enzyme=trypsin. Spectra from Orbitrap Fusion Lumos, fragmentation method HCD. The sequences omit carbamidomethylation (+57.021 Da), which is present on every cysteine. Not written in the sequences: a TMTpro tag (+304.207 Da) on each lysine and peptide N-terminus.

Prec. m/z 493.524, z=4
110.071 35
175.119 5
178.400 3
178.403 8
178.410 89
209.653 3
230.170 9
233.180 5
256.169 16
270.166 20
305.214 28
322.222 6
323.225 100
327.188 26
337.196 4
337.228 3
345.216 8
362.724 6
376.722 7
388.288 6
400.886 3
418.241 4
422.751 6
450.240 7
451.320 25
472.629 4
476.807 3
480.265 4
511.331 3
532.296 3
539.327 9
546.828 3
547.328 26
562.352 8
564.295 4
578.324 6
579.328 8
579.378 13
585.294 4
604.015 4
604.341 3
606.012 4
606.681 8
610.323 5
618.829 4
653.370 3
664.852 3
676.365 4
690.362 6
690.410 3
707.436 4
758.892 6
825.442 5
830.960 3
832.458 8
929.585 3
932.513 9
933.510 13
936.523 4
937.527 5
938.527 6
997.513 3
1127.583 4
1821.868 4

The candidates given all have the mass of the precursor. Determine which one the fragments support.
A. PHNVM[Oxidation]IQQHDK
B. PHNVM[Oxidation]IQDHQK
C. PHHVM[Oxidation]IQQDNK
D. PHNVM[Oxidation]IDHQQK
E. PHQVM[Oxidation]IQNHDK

It's D: PHNVM[Oxidation]IDHQQK. Matched b and y fragment ions: 9 for A, 10 for B, 4 for C, 14 for D and 3 for E.

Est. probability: 99%
Assignments:
  451.320 y1
  579.378 y2
  707.436 y3
  422.751 y4++
  480.265 y5++
  610.323 y7++
  539.327 b2
  270.166 b2++
  653.370 b3
  327.188 b3++
  376.722 b4++
  450.240 b5++
  1127.583 b7
  564.295 b7++
  562.352 y2-NH3
  690.410 y3-NH3
  578.324 y7-CH4SO++
  511.331 a2
  110.071 immonium H
  305.214 tag ion